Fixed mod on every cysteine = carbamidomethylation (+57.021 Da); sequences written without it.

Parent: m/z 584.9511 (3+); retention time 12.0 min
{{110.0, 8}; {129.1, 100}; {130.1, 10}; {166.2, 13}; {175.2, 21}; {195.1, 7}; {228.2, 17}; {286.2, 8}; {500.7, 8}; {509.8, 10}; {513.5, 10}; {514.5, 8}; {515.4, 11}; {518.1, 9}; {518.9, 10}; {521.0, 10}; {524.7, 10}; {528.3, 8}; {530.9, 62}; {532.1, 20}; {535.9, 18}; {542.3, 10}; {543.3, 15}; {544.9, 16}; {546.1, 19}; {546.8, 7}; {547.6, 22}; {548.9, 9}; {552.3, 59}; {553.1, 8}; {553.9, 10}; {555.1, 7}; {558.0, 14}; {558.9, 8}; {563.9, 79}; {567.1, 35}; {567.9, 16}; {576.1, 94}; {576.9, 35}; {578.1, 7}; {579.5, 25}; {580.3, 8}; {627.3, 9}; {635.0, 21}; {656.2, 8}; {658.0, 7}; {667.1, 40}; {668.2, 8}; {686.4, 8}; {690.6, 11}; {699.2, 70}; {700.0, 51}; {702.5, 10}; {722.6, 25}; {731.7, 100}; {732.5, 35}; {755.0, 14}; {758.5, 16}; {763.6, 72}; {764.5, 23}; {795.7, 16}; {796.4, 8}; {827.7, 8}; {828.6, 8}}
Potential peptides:
  VKESM(ox)QM(ox)QVEAERR (prob. 0.99)
Mods: oxidation on M5 and oxidation on M7; Theoretical neutral mass: 1751.8295 Da; Error: +1.1 ppm; Matched intensity: 20%; Bonds covered: 7 of 13
Matched peaks: y1 (175.2); y2²⁺ (166.2); y8²⁺ (518.1); y11²⁺ (699.2); y12²⁺ (763.6); y13²⁺ (827.7); y13³⁺ (552.3); b2 (228.2); b9²⁺ (547.6)

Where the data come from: Digest: trypsin. The instrument used was Orbitrap Eclipse. Fragment masses are of low resolution, good to about 0.5 m/z.